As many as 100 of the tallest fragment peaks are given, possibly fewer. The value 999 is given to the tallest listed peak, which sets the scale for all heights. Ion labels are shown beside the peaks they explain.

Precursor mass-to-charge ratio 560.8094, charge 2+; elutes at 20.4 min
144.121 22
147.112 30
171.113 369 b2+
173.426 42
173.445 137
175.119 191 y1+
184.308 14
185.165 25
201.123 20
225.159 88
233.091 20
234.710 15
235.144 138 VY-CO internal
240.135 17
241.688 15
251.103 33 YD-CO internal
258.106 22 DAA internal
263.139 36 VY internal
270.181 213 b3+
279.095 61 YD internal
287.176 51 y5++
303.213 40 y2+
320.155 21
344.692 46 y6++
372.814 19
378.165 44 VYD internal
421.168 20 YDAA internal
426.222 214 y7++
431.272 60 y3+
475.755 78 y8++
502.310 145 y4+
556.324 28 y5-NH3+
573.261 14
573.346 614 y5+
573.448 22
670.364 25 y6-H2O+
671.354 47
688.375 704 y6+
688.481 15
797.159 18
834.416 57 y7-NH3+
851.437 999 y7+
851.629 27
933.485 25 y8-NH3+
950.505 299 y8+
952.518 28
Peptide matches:
1) GLVYDAAQKR | 0.99
Mass error: +0.5 ppm; Explained intensity: 87%; Bonds covered: 8 of 9; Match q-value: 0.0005; Protein's organism: Clostridioides difficile; Measured neutral mass: 1119.604 Da; Stretches of unproven order: G1-L2

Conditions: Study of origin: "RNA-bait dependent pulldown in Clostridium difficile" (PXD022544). Organism(s): Clostridioides difficile 630. Sample details: strain: 630; material: cell lysate; extract: RNA-bait pull-down eluate (streptavidin beads). Proteins were proteolysed with trypsin. Data were collected with HCD fragmentation on Orbitrap Fusion.